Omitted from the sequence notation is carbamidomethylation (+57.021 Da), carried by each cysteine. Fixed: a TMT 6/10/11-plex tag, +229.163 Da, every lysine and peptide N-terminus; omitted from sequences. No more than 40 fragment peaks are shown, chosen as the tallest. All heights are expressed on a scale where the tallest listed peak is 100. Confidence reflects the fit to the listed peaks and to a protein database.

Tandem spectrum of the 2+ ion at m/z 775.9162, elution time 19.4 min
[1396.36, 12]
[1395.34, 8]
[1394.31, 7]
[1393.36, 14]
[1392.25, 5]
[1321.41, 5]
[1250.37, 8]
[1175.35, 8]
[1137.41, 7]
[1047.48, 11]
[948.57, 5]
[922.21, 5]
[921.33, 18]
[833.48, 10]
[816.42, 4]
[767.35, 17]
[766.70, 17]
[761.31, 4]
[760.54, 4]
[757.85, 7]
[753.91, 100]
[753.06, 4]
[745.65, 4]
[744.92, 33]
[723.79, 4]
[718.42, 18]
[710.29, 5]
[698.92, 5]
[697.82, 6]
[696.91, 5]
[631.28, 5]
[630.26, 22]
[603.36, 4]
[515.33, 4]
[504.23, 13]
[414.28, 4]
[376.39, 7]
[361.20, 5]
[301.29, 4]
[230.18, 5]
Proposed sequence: MIEDQNQSK
Assignment confidence: fairly confident
Modified residues: only the fixed ones
Elemental formula: C59[13C]8H113N15[15N]2O22S
Monoisotopic mass: 1549.8176 Da
Bonds covered: 4 of 8
Taxon: Mus musculus
Residues whose order the peaks leave open: I2-E3, Q5-S8
Fragment assignments:
361.20,b(1)
376.39,y(1)
603.36,b(3)
718.42,b(4)
766.70,p-H2O^2
816.42,y(5)-NH3
833.48,y(5)
948.57,y(6)

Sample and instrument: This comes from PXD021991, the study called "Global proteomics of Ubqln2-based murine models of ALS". Species in the dataset: Homo sapiens and Mus musculus. The sample: material: hippocampus; tmt channels: Ubqln2 knockout and wild type littermates mixed; method: TMT10-plex SPS-MS3, Orbitrap Fusion; fraction: 1. Digested with trypsin. Spectra were acquired by CID fragmentation. Fragments were measured at unit resolution, so match them within 0.5 m/z.